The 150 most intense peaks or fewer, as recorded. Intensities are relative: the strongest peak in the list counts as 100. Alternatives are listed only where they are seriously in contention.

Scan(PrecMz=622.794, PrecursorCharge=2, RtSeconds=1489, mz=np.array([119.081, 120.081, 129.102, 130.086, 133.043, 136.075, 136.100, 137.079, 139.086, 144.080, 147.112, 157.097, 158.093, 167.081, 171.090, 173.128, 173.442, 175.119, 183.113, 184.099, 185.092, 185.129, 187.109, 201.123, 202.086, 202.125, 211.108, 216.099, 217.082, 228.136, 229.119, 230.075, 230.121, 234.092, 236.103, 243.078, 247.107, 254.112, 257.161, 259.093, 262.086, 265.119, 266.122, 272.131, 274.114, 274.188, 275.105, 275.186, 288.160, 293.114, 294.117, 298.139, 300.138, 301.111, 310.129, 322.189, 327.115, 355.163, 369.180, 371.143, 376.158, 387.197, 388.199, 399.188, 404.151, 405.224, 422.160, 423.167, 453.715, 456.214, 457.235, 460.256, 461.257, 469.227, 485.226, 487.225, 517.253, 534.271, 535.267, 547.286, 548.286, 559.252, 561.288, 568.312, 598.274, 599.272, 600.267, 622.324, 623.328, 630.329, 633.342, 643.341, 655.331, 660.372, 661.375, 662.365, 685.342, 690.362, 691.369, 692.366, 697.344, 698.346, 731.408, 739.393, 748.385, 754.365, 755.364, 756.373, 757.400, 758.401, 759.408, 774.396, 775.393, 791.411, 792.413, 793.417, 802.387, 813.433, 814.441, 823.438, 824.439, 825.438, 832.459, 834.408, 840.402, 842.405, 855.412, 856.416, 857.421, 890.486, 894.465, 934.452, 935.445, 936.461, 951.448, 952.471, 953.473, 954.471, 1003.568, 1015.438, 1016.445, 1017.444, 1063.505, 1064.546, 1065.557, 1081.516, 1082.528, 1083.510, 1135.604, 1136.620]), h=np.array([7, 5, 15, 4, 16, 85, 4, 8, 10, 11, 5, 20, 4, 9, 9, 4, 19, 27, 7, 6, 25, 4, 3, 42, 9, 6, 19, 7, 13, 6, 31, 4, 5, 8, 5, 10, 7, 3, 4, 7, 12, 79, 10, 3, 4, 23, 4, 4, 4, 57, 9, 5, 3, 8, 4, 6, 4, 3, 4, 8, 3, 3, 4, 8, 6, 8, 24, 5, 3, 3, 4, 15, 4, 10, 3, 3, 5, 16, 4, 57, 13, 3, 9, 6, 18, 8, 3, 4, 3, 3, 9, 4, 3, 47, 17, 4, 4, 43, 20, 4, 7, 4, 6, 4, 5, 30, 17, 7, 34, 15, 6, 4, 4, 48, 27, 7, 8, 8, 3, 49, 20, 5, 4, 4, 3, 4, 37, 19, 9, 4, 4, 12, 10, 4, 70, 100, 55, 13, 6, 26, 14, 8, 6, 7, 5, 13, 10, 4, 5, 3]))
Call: YEEYLSGEVR
How sure: 0.99
Calculated mass: 1243.5721 Da | Intensity explained: 47% | Cleavages seen: 8 of 9 | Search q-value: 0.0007 | Protein: Pyruvate synthase (nifJ, D5RD18) | Species: Fusobacterium nucleatum | Measured neutral mass: 1243.573 Da | Residues the ladder does not order: G7-E8
Labelled peaks:
- y1, 175.119
- y2, 274.188
- y4, 460.256
- y5, 547.286
- y6, 660.372
- y7, 823.438
- y8, 952.471
- y9, 1081.516
- b2, 293.114
- b3, 422.160
- y1-NH3, 158.093
- y2-NH3, 257.161
- y6-NH3, 643.341
- y8-H2O, 934.452
- y9-H2O, 1063.505
- b2-H2O, 275.105
- b3-H2O, 404.151
- a2, 265.119
- internal LS-CO, 173.128
- internal LS-H2O, 183.113
- internal LS, 201.123
- internal EV-H2O, 211.108
- internal EV, 229.119
- internal EE, 259.093
- immonium Y, 136.075
- immonium Y 13C, 137.079
- internal LS 13C, 202.125
- internal EV 13C, 230.121
- a2 13C, 266.122
- b2 13C, 294.117
- b3 13C, 423.167
- y4 13C, 461.257
- y5 13C, 548.286
- y6 13C, 661.375
- y7 13C, 824.439
- y7 13C2, 825.438
- y8 13C, 953.473
- y8 13C2, 954.471
- y9 13C, 1082.528

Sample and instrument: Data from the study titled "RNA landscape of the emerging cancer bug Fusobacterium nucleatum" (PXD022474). Sample from Fusobacterium nucleatum subsp. nucleatum ATCC 23726. Experimental condition: strain: ATCC 23726. The peptides come from proteins digested with trypsin. Acquired on Orbitrap Fusion with HCD.